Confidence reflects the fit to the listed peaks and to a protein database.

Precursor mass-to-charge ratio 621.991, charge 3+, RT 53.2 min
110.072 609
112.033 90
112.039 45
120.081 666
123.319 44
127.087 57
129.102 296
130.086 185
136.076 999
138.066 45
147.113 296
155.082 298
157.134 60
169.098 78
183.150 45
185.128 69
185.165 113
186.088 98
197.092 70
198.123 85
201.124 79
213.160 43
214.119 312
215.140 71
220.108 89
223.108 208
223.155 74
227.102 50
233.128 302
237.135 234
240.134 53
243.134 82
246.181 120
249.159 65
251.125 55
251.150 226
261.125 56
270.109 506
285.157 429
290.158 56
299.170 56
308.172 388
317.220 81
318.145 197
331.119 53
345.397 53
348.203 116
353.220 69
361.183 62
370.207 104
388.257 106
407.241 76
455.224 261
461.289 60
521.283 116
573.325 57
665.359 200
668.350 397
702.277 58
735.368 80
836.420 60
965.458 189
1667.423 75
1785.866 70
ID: VNAIAPGYIETDMTAAVK, probability 99%
PTMs: none | Monoisotopic mass: 1862.9448 Da | Intensity explained: 35% | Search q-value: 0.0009 | Neutral mass: 1862.951 Da | Order not fixed by the main ion series: V1-N2, I4-I9, D12-T14
Fragment ions:
136.08 → immonium Y
285.16 → b3
214.12 → b2
147.11 → y1
129.10 → y1-H2O
318.15 → PGY internal
965.46 → y9
130.09 → y1-NH3
246.18 → y2
388.26 → y4
370.21 → NAIA internal
317.22 → y3
735.37 → y7
197.09 → b2-NH3
353.22 → AIAP internal
836.42 → y8
299.17 → NAI internal

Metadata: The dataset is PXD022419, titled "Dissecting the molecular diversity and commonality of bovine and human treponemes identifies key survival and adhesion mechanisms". Conditions of this sample: organism: Treponema pedis; material: cell pellet. Protease used: trypsin. MS instrument: Q Exactive.